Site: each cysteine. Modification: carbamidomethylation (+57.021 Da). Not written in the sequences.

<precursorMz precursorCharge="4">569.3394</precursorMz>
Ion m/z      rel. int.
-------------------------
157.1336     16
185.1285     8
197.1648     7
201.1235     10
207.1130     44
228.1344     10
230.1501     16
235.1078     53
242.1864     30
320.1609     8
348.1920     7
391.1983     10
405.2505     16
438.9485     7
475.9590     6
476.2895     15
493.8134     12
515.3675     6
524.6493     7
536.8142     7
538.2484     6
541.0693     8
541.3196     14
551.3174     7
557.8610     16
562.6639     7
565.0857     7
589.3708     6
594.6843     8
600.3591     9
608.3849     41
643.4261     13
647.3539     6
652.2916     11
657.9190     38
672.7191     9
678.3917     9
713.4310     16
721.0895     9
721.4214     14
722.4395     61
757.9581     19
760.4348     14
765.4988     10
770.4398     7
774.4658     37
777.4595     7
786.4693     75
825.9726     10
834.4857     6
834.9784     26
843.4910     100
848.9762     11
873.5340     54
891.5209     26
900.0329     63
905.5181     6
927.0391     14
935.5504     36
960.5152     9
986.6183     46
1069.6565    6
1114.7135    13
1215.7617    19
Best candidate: LKYALNGAEVTKIVMQRLVK
Reliability: high
Chemical formula: C103H180N28O27S | Precursor mass error: -0.4 ppm | Intensity explained: 89% | Bond coverage: 16 of 19 | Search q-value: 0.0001 | Protein: Small ribosomal subunit protein eS4 (RpS4, P41042) | Protein's organism: Drosophila melanogaster
Marked peaks:
515.37 → y4
643.43 → y5 +Q
774.47 → y6 +M
873.53 → y7 +V
986.62 → y8 +I
493.81 → y8++
1114.71 → y9 +K
557.86 → y9++
1215.76 → y10 +T
608.38 → y10++
657.92 → y11++ +V
438.95 → y11+++
722.44 → y12++ +E
757.96 → y13++ +A
786.47 → y14++ +G
524.65 → y14+++
843.49 → y15++ +N
562.66 → y15+++
900.03 → y16++ +L
600.36 → y16+++
935.55 → y17++ +A
678.39 → y18+++ +Y
721.09 → y19+++ +K
541.07 → y19++++
242.19 → b2 +LK
405.25 → b3 +Y
476.29 → b4 +A
589.37 → b5 +L
760.43 → b7 +NG
960.52 → b9 +AE
713.43 → y12-H2O++
777.46 → y14-H2O++
834.49 → y15-H2O++
834.98 → y15-NH3++
891.52 → y16-NH3++
927.04 → y17-NH3++
565.09 → parent-NH3++++
157.13 → int(AL-CO)
185.13 → int(AL)
201.12 → int(VT)
207.11 → int(YA-CO)
228.13 → int(LN)
230.15 → int(TK)
235.11 → int(YA)
348.19 → int(YAL)
541.32 → y19++++ M+1
721.42 → y19+++ M+1

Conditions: Species of origin: Drosophila melanogaster. Sample details: material: ovary; genotype: transgenic Zucchini-TurboID; treatment: bait: Zucchini-TurboID; extract: streptavidin-enriched biotinylated peptides. Digestion was done with trypsin. Fragmentation by HCD; spectra measured on Orbitrap Eclipse.